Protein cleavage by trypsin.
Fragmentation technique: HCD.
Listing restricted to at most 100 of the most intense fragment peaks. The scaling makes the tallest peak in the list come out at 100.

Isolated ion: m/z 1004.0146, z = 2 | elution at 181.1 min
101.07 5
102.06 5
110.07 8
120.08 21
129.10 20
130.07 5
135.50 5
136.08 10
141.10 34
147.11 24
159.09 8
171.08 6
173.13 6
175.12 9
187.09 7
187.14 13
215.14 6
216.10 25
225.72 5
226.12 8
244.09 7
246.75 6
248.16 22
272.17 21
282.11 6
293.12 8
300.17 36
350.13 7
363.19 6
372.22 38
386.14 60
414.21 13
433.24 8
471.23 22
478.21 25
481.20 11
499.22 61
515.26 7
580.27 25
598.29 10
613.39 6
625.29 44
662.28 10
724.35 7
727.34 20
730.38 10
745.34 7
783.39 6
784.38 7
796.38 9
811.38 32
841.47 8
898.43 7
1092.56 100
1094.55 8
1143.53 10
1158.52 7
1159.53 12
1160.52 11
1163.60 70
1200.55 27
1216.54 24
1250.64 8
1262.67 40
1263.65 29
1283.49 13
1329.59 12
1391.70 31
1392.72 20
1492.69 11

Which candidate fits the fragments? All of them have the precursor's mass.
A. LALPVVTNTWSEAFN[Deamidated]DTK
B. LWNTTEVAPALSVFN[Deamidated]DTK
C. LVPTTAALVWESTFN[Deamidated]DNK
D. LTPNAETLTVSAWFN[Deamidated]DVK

B; LWNTTEVAPALSVFN[Deamidated]DTK.

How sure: very likely
Identified fragments: imm. E at 102.06; imm. F at 120.08; y(1)-18 at 129.10; y(1) at 147.11; imm. W at 159.09; internal NT at 216.10; y(2) at 248.16; a(2) at 272.17; b(2) at 300.17; y(3) at 363.19; b(3) at 414.21; y(4) at 478.21; b(4) at 515.26; y(5) at 625.29; y(6) at 724.35; b(6)-18 at 727.34; y(7) at 811.38; b(8)-17 at 898.43; y(10) at 1092.56; y(11) at 1163.60; y(12) at 1262.67; y(13) at 1391.70